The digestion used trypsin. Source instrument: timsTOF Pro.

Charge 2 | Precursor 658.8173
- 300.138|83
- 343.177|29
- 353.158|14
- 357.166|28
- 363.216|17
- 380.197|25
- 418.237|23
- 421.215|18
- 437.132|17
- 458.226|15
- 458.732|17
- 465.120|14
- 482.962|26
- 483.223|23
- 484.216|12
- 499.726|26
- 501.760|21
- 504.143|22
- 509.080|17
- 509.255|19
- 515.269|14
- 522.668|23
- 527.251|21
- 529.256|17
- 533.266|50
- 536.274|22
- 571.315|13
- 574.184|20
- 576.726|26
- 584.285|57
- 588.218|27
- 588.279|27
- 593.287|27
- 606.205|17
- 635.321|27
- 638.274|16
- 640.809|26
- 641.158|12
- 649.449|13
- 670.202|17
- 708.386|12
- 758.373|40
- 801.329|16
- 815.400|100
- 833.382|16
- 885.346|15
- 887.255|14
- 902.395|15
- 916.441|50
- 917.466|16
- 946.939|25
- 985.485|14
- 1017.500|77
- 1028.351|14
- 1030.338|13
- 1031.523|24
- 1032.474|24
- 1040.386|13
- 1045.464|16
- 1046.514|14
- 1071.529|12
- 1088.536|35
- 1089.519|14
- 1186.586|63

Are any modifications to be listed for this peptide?
No, there is none to report.

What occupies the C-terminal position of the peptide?
R, arginine.

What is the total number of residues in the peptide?
Its length is 13 residues.

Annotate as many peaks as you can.
418.24 y(4) | 533.27 y(5) +D | 758.37 y(7) +PQ | 815.40 y(8) +G | 916.44 y(9) +T | 458.73 y(9)^2+ | 1017.50 y(10) +T | 509.26 y(10)^2+ | 1088.54 y(11) +A | 593.29 y(12)^2+ +P | 300.14 b(3) +MPA | 584.29 y(12)-H2O^2+ | 484.22 b(5)-H2O

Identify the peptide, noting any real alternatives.
MPATTGPQDVSGR (high, 99%)